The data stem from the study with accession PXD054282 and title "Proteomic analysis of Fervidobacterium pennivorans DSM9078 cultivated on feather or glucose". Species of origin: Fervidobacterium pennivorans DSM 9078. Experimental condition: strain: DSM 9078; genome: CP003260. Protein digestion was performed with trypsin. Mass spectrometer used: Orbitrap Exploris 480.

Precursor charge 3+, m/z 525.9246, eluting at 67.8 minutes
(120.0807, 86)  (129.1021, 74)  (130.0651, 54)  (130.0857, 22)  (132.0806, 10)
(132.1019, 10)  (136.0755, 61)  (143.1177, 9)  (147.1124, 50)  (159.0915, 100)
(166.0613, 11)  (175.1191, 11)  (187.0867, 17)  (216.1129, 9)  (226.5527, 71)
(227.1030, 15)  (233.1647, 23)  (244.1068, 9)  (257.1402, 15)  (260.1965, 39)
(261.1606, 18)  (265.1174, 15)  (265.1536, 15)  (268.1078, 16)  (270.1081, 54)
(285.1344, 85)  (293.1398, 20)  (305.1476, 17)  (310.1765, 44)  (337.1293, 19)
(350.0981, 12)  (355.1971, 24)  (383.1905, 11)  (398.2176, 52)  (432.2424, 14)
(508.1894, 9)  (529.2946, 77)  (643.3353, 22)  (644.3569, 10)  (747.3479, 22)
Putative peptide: FHIYEGWNPGDIK
Certainty: secure, 99%
Competing matches: none in contention
Mods: none; Molecular formula: C75H102N18O20; Monoisotopic mass: 1574.7518 Da; Bond coverage: 8 of 12; Protein's organism: Fervidobacterium pennivorans; Stretches of unproven order: F1-H2, Y4-G6, G10-D11
Interpreted peaks: 120.0807 [Imm-F], 129.1021 [y1-H2O], 130.0857 [y1-NH3], 136.0755 [Imm-Y], 147.1124 [y1], 159.0915 [Imm-W], 216.1129 [int. GW-CO], 244.1068 [int. GW], 257.1402 [a2], 260.1965 [y2], 265.1536 [y5++], 270.1081 [int. PGD], 285.1344 [b2], 383.1905 [int. PGDI], 398.2176 [b3], 432.2424 [y4], 529.2946 [y5], 643.3353 [y6], 747.3479 [b6]